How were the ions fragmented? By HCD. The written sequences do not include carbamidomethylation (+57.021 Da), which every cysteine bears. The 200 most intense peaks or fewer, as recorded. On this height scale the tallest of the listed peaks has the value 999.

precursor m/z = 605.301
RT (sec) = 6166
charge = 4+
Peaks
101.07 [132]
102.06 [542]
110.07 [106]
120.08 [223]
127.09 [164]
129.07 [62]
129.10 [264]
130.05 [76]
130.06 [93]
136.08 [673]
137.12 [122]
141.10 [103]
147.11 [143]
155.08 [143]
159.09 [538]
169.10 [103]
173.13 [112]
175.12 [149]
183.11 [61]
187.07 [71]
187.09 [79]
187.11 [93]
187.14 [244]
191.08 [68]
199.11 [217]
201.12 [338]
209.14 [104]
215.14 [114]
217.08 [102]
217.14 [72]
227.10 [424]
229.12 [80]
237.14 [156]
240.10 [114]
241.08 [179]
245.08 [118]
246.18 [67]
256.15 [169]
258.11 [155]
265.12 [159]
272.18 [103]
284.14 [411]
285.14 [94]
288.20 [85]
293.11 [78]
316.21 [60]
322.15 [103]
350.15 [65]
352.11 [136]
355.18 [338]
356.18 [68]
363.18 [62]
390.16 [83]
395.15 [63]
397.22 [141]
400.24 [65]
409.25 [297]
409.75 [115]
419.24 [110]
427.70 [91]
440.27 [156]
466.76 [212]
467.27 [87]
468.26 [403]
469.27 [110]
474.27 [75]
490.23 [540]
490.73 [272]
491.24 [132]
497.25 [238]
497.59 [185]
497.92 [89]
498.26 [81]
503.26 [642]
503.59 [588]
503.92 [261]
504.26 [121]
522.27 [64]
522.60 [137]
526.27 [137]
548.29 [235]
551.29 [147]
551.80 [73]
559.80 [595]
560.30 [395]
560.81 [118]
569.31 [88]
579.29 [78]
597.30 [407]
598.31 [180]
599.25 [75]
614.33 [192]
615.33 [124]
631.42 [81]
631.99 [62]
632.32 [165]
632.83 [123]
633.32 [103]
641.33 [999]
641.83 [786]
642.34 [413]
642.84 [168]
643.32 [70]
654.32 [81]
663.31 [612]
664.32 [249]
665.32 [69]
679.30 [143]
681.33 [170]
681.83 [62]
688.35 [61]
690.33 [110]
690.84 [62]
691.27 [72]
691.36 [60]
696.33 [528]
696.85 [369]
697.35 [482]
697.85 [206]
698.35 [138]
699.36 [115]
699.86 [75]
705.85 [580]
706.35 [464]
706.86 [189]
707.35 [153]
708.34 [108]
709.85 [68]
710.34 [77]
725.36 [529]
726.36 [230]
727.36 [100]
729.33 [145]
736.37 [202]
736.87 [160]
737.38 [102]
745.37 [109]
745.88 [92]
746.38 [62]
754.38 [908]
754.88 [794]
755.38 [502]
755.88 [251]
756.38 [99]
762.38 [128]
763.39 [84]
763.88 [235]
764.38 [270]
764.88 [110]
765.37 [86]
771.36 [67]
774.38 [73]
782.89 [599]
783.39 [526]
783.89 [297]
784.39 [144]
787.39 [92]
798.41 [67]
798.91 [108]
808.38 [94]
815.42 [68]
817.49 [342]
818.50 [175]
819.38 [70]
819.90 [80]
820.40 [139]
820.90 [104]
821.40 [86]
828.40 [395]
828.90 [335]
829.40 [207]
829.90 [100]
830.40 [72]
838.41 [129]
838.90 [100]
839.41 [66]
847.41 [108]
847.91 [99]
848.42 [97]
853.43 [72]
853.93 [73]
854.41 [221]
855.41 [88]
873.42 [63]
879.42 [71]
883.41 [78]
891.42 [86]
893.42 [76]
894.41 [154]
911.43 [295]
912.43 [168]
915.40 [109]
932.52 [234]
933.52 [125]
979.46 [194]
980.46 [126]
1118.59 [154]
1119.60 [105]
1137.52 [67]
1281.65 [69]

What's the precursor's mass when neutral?
2417.175 Da, calculated as (m/z − 1.00728) × 4.

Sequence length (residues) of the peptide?
A total of 20 residues.

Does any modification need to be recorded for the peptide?
The answer is no.

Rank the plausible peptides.
APWIEQEGPEYWDGETRKVK
Certainty: fairly high

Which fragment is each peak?
mz,ion
147.11,y1
246.18,y2
631.42,y5
316.21,y5²⁺
817.49,y7
409.25,y7²⁺
932.52,y8
466.76,y8²⁺
1118.59,y9
559.80,y9²⁺
1281.65,y10
641.33,y10²⁺
705.85,y11²⁺
754.38,y12²⁺
503.26,y12³⁺
782.89,y13²⁺
522.27,y13³⁺
847.41,y14²⁺
169.10,b2
355.18,b3
468.26,b4
597.30,b5
725.36,b6
854.41,b7
911.43,b8
1137.52,b10
129.10,y1-H2O
400.24,y7-H2O²⁺
696.85,y11-H2O²⁺
697.35,y11-NH3²⁺
745.37,y12-H2O²⁺
774.38,y13-NH3²⁺
838.41,y14-H2O²⁺
579.29,b5-H2O
707.35,b6-H2O
893.42,b8-H2O
141.10,a2
440.27,a4
127.09,internal-GP-CO
155.08,internal-GP
187.07,internal-EG
199.11,internal-PE-CO
227.10,internal-PE
240.10,internal-EQ-H2O
258.11,internal-EQ
265.12,internal-EY-CO
293.11,internal-EY
322.15,internal-YW-CO
350.15,internal-YW
390.16,internal-PEY
397.22,internal-PWI
526.27,internal-PWIE
654.32,internal-PWIEQ
691.27,internal-PEYWD
101.07,immonium Q
102.06,immonium E
136.08,immonium Y
159.09,immonium W
356.18,b3 13C
409.75,y7²⁺ 13C
467.27,y8²⁺ 13C
469.27,b4 13C
503.59,y12³⁺ 13C
503.92,y12³⁺ 13C2
504.26,y12³⁺ 13C3
560.30,y9²⁺ 13C
560.81,y9²⁺ 13C2
598.31,b5 13C
641.83,y10²⁺ 13C
642.34,y10²⁺ 13C2
642.84,y10²⁺ 13C3
697.85,y11-NH3²⁺ 13C
698.35,y11-NH3²⁺ 13C2
706.35,y11²⁺ 13C
706.86,y11²⁺ 13C2
726.36,b6 13C
745.88,y12-H2O²⁺ 13C
746.38,y12-H2O²⁺ 13C2
754.88,y12²⁺ 13C
755.38,y12²⁺ 13C2
755.88,y12²⁺ 13C3
783.39,y13²⁺ 13C
783.89,y13²⁺ 13C2
784.39,y13²⁺ 13C3
818.50,y7 13C
838.90,y14-H2O²⁺ 13C
839.41,y14-H2O²⁺ 13C2
847.91,y14²⁺ 13C
848.42,y14²⁺ 13C2
855.41,b7 13C
912.43,b8 13C
933.52,y8 13C

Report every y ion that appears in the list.
y1, y2, y5, y7, y8, y9, y10, y11, y12, y13 and y14.

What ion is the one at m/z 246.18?
mz=246.18; ion=y2; description=the last 2 residues (VK), charge 1+

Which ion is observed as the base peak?
m/z 641.33 is due to y10²⁺, that is, the last 10 residues (YWDGETRKVK), charge 2+.

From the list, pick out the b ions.
b2, b3, b4, b5, b6, b7, b8 and b10.